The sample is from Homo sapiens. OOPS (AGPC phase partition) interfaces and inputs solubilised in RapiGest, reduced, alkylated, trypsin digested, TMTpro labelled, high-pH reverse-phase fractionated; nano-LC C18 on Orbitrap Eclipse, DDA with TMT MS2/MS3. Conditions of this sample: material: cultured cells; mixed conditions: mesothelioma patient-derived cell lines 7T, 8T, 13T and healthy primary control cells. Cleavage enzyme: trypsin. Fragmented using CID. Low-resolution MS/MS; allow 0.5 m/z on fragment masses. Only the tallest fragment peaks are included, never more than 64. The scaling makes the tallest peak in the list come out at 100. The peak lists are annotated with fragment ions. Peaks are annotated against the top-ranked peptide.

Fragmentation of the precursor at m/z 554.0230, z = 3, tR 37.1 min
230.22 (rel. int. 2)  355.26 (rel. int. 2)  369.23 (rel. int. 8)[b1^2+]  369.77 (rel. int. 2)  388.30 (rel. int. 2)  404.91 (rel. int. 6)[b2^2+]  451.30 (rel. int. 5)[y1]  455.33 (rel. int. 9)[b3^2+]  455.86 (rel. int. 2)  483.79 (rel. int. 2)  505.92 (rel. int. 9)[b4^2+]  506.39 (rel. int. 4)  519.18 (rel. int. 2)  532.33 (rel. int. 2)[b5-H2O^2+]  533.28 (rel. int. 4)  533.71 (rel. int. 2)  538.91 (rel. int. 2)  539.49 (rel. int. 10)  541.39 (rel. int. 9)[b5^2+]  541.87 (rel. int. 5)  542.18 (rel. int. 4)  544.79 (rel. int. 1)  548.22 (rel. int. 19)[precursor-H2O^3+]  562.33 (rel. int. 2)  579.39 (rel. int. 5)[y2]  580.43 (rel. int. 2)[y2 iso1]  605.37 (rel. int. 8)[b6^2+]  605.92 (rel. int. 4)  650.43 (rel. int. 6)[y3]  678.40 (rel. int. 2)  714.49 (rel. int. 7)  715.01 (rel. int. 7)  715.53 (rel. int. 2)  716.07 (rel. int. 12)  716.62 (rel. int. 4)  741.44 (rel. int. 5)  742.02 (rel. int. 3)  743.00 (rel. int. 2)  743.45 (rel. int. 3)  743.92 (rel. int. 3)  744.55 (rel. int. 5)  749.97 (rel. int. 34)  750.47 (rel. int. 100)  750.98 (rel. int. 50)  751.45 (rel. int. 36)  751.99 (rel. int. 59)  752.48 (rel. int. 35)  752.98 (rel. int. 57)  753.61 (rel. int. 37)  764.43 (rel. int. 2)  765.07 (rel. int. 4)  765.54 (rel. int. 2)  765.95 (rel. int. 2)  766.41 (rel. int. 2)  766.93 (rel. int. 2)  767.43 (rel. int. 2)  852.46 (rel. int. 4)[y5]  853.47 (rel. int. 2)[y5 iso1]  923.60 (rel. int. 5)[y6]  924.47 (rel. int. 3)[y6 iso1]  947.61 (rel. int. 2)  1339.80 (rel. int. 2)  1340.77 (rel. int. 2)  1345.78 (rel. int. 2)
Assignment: (+304.21)-K(+304.21)ATTAQK(+304.21) (confident, 99%)
Mods: a TMTpro tag on the N-terminus, a TMTpro tag on K1 and a TMTpro tag on K7; Precursor error: -1.8 ppm; Intensity explained: 16%; Bond coverage: 6 of 6; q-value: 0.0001; Protein's organism: Homo sapiens; Precursor neutral mass: 1659.047 Da; Residues whose order the peaks leave open: none